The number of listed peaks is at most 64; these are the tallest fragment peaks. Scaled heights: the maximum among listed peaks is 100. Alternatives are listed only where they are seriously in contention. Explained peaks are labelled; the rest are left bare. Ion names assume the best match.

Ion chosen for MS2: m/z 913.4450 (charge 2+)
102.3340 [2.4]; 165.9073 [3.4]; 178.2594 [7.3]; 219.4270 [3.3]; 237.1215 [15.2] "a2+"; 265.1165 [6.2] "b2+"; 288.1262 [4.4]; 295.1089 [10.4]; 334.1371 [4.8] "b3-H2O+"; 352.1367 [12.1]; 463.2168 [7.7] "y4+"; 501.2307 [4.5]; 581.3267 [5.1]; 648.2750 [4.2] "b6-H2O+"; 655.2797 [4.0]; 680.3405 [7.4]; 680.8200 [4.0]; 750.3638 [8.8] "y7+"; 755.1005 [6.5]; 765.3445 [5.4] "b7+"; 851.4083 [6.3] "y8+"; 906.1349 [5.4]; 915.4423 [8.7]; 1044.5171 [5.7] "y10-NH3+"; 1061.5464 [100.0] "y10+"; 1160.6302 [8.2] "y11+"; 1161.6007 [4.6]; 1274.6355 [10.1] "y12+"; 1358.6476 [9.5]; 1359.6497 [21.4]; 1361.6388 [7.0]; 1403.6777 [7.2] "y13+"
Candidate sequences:
* TYSAENVPLTSTVSNDK, probability 99%
PTMs: none | Molecular formula: C77H124N20O31 | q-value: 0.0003 | Neutral mass: 1824.875 Da | Residues the ladder does not order: T1-Y2, S3-A4, P8-L9, S11-V13, S14-K17

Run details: Conditions of this sample: organism: Saccharomyces cerevisiae. enzyme=trypsin. Fragmentation was carried out by HCD.